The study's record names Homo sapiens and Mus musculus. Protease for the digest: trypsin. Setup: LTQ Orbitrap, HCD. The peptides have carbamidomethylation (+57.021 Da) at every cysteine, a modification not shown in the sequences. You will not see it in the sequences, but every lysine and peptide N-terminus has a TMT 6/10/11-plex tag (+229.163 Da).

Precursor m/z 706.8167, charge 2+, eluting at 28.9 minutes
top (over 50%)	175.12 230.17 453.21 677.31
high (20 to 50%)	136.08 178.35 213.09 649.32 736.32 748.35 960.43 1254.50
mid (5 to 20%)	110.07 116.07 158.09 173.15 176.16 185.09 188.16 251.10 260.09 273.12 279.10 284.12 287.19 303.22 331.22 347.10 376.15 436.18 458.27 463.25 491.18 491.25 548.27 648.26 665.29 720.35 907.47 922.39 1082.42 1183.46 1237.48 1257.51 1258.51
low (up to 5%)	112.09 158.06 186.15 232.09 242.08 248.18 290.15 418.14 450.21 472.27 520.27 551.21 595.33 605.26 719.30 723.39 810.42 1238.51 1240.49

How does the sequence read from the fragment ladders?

The precursor ion at m/z 706.8167 carries charge 2+, so its neutral mass is 1411.619 Da.

Here is the y series, read from the C-terminus and starting from water plus a proton (19.018):
y1 175.12: +156.10 = R
y2 290.15: +115.03 = D
y3 453.21: +163.06 = Y
y5 665.29: +212.08 = a gap that fits D + P (order open)
y6 736.32: +71.03 = A
y(n) 922.39: +186.07 = a gap that fits W, or A + D, or E + G (order open)
y(n) 1082.42: +160.03 = C(+57.02)
Last y ion to MH+: 330.21 = T with the terminal +229.16

Beginning at a proton (1.007), read the b ions from the N-terminus:
b1 331.22: +330.21 = T with the terminal +229.16
b2 491.25: +160.03 = C(+57.02)
b3 548.27: +57.02 = G
b4 677.31: +129.04 = E
b5 748.35: +71.04 = A
b7 960.43: +212.08 = a gap that fits D + P (order open)
b9 1238.51: +278.08 = a gap that fits D + Y, or M + M(+15.99) (order open)
From: last b ion; to: whole peptide (MH+ - H2O); difference: 156.11 = R

Together the steps give TCGEA[212.08]YDR, with each open stretch written as its mass.

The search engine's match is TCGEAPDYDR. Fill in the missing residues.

PD accounts for the 212.08 gap (calc. 212.080).
Calculated mass 1411.624 Da; observed 1411.619 Da.

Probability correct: 0.99
Fragment annotation: 175.12 [y1] | 290.15 [y2] | 453.21 [y3] | 665.29 [y5] | 736.32 [y6] | 922.39 [y8] | 1082.42 [y9] | 331.22 [b1] | 491.25 [b2] | 548.27 [b3] | 677.31 [b4] | 748.35 [b5] | 960.43 [b7] | 1238.51 [b9] | 158.09 [y1-NH3] | 273.12 [y2-NH3] | 436.18 [y3-NH3] | 551.21 [y4-NH3] | 648.26 [y5-NH3] | 719.30 [y6-NH3] | 303.22 [a1] | 463.25 [a2] | 520.27 [a3] | 649.32 [a4] | 720.35 [a5] | 185.09 [PD-CO internal] | 213.09 [PD internal] | 251.10 [DY-CO internal] | 279.10 [DY internal] | 284.12 [APD internal] | 347.10 [CGE internal] | 376.15 [PDY internal] | 418.14 [CGEA internal] | 491.18 [PDYD internal] | 112.09 [immonium R-NH3] | 136.08 [immonium Y] | 230.17 [tag ion]